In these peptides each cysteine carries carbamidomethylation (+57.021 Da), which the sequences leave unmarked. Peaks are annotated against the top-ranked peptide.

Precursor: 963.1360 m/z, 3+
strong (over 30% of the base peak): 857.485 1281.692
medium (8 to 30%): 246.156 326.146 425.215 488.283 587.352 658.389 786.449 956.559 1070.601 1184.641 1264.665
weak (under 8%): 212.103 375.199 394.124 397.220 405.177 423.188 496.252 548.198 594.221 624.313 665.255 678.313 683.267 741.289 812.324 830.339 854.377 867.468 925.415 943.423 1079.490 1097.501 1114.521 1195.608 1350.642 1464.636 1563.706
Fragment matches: 246.156: y2, 375.199: y3, 488.283: y4, 587.352: y5, 658.389: y6, 786.449: y7, 857.485: y8, 956.559: y9, 1070.601: y10, 1184.641: y11, 1281.692: y12, 423.188: b4, 683.267: b6, 830.339: b7, 943.423: b8, 1114.521: b9, 1264.665: y12-NH3, 405.177: b4-H2O, 665.255: b6-H2O, 812.324: b7-H2O, 925.415: b8-H2O, 1097.501: b9-NH3, 212.103: PN internal, 326.146: PNN internal, 394.124: YDD internal, 425.215: VPNN internal, 496.252: PNNVA internal, 624.313: PNNVAQ internal
Best match: ASYTMEFLK[+43.0058]YDDVPNNVAQAVIEAR (highly likely)
Elemental formula: C127H195N33O42S; Calculated monoisotopic mass: 2886.3858 Da; Mass error: +0.1 ppm; Matched intensity: 90%; Bonds covered: 16 of 24; Protein match: Elongation factor G (fusA, A0A7H8UC82); Location: 678-702; Residues whose order the peaks leave open: A1-T4, M5-E6, Y10-V13, A24-R25

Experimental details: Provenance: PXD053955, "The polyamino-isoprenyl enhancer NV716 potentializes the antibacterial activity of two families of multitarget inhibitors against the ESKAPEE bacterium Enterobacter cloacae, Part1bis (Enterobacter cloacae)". The sample comes from Enterobacter cloacae. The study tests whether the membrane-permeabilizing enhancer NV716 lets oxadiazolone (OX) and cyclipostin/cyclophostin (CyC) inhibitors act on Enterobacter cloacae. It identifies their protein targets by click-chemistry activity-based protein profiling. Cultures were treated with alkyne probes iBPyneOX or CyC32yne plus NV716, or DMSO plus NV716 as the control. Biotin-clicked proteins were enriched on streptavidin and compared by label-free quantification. Sample conditions: strain: ATCC 23355; material: cell lysate; extract: streptavidin enrichment of click-labelled proteins. The protein sample was treated with trypsin for digestion. The experiment used Q Exactive Plus as its mass spectrometer. Charge deconvolution was applied to those fragments whose charge was readable.